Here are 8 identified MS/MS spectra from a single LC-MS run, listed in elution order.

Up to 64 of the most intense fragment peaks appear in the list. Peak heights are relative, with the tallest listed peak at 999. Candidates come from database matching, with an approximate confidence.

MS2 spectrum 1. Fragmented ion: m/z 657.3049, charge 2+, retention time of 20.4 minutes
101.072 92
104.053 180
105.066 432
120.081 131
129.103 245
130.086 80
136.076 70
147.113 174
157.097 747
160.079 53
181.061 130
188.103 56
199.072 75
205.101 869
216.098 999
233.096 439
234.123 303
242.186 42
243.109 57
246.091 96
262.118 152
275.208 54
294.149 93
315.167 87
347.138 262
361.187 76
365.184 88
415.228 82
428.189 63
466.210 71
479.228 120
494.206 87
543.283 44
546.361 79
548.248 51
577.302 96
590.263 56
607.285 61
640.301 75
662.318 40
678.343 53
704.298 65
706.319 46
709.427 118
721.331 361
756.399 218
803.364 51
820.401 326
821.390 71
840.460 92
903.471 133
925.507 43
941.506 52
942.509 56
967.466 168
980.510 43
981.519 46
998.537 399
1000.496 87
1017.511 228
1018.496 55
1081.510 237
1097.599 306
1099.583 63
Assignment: TMNFVNQNAM(+15.99)K
Confidence: secure, 99%
Molecular formula: C54H88N16O18S2 | Calculated monoisotopic mass: 1312.5904 Da | Bonds covered: 9 of 10 | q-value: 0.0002
Peak annotations: Q immonium = 101.072 | M immonium = 104.053 | F immonium = 120.081 | y(1)-H2O = 129.103 | y(1)-NH3 = 130.086 | y(1) = 147.113 | a(2) = 205.101 | b(2) = 233.096 | y(2) = 294.149 | b(3) = 347.138 | int NFV = 361.187 | y(3) = 365.184 | y(4)-CH4SO = 415.228 | int NQNA = 428.189 | a(4) = 466.210 | y(4) = 479.228 | b(4) = 494.206 | y(5)-NH3 = 590.263 | y(5) = 607.285 | y(6)-NH3 = 704.298 | y(6) = 721.331 | y(7)-CH4SO = 756.399 | y(7)-NH3 = 803.364 | y(7) = 820.401 | y(8)-CH4SO = 903.471 | y(8) = 967.466 | y(9)-CH4SO = 1017.511 | y(9) = 1081.510
Likely also present: SQVGTMYGTLKK/2 at m/z 656.85, with b(2) = 216.098 | y(2) = 275.208 | b(3) = 315.167 | y(5) = 546.361 | y(6) = 709.427 | y(7) = 840.460 | y(8) = 941.506 | y(9) = 998.537 | y(10) = 1097.599

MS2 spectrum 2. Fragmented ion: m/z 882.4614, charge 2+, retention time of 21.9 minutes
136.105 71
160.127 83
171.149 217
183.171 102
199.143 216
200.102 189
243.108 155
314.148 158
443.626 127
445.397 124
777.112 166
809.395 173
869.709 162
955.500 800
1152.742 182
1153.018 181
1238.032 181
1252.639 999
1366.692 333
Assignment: VVAQNPAEPEFHQAVK
Confidence: probable, 90%
Molecular formula: C79H122N22O24 | Calculated monoisotopic mass: 1762.9002 Da | Bonds covered: 5 of 15 | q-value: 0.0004
Peak annotations: a(2) = 171.149 | b(2) = 199.143 | int AQ = 200.102 | int QN = 243.108 | int AQN = 314.148 | b(15)²⁺ = 809.395 | y(8) = 955.500 | y(11) = 1252.639 | y(12) = 1366.692

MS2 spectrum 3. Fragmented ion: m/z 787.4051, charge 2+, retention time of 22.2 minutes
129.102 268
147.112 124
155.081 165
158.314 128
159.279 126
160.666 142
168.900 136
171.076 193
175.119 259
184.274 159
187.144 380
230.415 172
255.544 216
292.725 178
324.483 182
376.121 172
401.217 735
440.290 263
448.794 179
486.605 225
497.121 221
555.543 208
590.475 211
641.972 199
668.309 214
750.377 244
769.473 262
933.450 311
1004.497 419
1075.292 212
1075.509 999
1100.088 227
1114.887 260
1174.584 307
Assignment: TINAVAAGMTKDPER
Confidence: probable, 90%
Molecular formula: C65H112N20O23S | Calculated monoisotopic mass: 1572.7930 Da | Bonds covered: 6 of 14 | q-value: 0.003
Peak annotations: y(1) = 175.119 | a(2) = 187.144 | y(3) = 401.217 | y(8) = 933.450 | y(9) = 1004.497 | y(10) = 1075.509 | y(11) = 1174.584

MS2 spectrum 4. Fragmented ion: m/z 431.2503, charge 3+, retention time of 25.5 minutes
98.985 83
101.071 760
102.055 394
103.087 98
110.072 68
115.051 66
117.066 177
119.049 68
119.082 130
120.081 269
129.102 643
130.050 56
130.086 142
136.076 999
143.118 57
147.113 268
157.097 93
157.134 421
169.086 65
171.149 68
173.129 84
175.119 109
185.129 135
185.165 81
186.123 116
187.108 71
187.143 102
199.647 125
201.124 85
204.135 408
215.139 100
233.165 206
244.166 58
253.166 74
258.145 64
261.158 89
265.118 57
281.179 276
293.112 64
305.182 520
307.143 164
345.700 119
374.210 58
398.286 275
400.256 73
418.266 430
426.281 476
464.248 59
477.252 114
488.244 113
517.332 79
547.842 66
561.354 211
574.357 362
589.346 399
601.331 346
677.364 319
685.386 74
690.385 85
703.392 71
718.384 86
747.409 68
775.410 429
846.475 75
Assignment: IRGVYEGVLTGK
Confidence: secure, 99%
Molecular formula: C58H98N16O17 | Calculated monoisotopic mass: 1290.7296 Da | Bonds covered: 8 of 11 | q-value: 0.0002
Peak annotations: E immonium = 102.055 | y(1)-H2O = 129.102 | y(1)-NH3 = 130.086 | Y immonium = 136.076 | y(1) = 147.113 | int GV = 157.097 | y(2)-H2O = 186.123 | y(2)-NH3 = 187.108 | int LT-CO = 187.143 | y(4)-NH3²⁺ = 201.124 | y(2) = 204.135 | int LT = 215.139 | b(2)-NH3 = 253.166 | int YE-CO = 265.118 | int YE = 293.112 | y(3) = 305.182 | a(4) = 398.286 | y(4)-H2O = 400.256 | y(4) = 418.266 | b(4) = 426.281 | y(5) = 517.332 | a(5) = 561.354 | y(6) = 574.357 | b(5) = 589.346 | y(7)-H2O = 685.386 | y(7) = 703.392 | b(6) = 718.384 | a(7) = 747.409 | b(7) = 775.410

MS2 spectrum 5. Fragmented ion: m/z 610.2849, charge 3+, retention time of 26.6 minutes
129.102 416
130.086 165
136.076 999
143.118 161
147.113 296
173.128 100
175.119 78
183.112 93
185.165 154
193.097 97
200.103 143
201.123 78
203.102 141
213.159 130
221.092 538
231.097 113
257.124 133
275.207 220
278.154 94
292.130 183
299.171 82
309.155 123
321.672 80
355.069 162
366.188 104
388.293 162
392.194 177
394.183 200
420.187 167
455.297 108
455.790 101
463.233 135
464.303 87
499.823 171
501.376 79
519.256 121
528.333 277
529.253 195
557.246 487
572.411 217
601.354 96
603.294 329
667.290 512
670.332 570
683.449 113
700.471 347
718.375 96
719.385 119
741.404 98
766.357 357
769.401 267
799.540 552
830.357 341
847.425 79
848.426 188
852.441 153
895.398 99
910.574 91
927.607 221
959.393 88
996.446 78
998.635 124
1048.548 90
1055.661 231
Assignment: ANAHYIVTEYGM(+15.99)ANMK
Confidence: secure, 99%
Molecular formula: C79H121N21O25S2 | Calculated monoisotopic mass: 1827.8284 Da | Bonds covered: 12 of 15 | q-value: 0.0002
Peak annotations: y(1)-H2O = 129.102 | y(1)-NH3 = 130.086 | Y immonium = 136.076 | y(1) = 147.113 | b(3) = 257.124 | y(2) = 278.154 | a(4) = 366.188 | y(3) = 392.194 | b(4) = 394.183 | y(4) = 463.233 | a(5) = 529.253 | b(5) = 557.246 | y(6)-CH4SO = 603.294 | y(6) = 667.290 | b(6) = 670.332 | a(7) = 741.404 | y(7)-CH4SO = 766.357 | b(7) = 769.401 | y(7) = 830.357 | b(8)-H2O = 852.441 | y(8)-CH4SO = 895.398 | y(8) = 959.393 | y(9)-CH4SO = 996.446
Likely also present: YGAQVQALLKK/2 at m/z 609.87, with b(2) = 221.092 | y(2) = 275.207 | b(3) = 292.130 | y(3) = 388.293 | b(4) = 420.187 | y(4) = 501.376 | b(5) = 519.256 | y(5) = 572.411 | y(6) = 700.471 | y(7) = 799.540 | y(9) = 998.635 | y(10) = 1055.661

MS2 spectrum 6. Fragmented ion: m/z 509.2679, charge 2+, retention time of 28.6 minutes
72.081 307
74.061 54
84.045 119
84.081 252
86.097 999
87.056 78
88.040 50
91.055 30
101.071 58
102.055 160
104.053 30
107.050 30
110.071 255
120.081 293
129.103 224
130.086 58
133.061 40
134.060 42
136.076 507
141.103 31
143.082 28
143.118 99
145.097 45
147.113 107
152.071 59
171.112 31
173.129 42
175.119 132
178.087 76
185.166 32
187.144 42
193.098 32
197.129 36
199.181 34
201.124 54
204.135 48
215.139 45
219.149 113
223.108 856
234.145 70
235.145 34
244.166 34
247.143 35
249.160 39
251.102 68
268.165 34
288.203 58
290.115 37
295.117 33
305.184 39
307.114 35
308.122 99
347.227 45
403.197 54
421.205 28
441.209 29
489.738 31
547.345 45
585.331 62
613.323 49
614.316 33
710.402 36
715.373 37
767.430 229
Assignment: SYGYSLLSK
Confidence: secure, 99%
Molecular formula: C47H72N10O15 | Calculated monoisotopic mass: 1016.5179 Da | Bonds covered: 6 of 8 | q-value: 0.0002
Peak annotations: K-NH3 immonium = 84.081 | L/I immonium = 86.097 | y(1)-H2O = 129.103 | y(1)-NH3 = 130.086 | Y immonium = 136.076 | y(1) = 147.113 | int SL-CO = 173.129 | int SL = 201.124 | a(2) = 223.108 | y(2) = 234.145 | b(2) = 251.102 | b(3)-H2O = 290.115 | b(3) = 308.122 | y(3) = 347.227 | int GYSL = 421.205 | y(5) = 547.345 | y(6) = 710.402 | y(7) = 767.430

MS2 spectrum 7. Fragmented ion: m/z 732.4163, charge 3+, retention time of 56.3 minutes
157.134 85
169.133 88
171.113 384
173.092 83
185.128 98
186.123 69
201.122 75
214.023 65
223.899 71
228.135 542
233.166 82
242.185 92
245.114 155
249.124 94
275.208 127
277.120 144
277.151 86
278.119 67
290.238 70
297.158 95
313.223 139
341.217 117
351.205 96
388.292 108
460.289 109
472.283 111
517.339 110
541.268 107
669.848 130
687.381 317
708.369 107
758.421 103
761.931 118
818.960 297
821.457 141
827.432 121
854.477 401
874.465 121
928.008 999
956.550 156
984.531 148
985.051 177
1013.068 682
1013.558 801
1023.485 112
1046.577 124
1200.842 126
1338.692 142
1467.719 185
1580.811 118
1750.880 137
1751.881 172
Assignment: GLGLFANIRPAYLYEELKK
Confidence: secure, 99%
Molecular formula: C104H163N25O27 | Calculated monoisotopic mass: 2194.2150 Da | Bonds covered: 9 of 18 | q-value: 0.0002
Peak annotations: b(2) = 171.113 | b(3) = 228.135 | int LK = 242.185 | y(2) = 275.208 | a(4) = 313.223 | b(4) = 341.217 | y(3) = 388.292 | y(4) = 517.339 | y(12)²⁺ = 761.931 | y(13)²⁺ = 818.960 | y(14)²⁺ = 854.477 | y(15)²⁺ = 928.008 | y(17)²⁺ = 1013.068

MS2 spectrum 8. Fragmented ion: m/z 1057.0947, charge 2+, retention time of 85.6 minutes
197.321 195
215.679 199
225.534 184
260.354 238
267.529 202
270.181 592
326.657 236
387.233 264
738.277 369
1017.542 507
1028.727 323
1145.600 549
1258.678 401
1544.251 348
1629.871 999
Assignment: GIVLTGGGSLIQGLEELIESK
Confidence: probable, 90%
Molecular formula: C93H161N23O32 | Calculated monoisotopic mass: 2112.1678 Da | Bonds covered: 5 of 20 | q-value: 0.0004
Peak annotations: b(3) = 270.181 | y(9) = 1017.542 | y(10) = 1145.600 | y(11) = 1258.678 | y(16) = 1629.871

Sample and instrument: Species listed for the study: Anaerostipes caccae and Pseudoramibacter alactolyticus. Proteomics of the chain-elongating bacteria Pseudoramibacter alactolyticus and Anaerostipes caccae grown on lactate with added acetate. For P. alactolyticus, the effect of leaving out acetate on the soluble proteome was also tested by comparing cultures grown on lactate with and without acetate. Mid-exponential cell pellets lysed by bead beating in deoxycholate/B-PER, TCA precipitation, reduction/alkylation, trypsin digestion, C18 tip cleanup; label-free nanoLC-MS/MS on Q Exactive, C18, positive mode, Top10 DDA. Experimental condition: material: cells; time: mid-exponential phase. Enzymatic digestion was performed using trypsin. Run on Q Exactive, fragmented with HCD.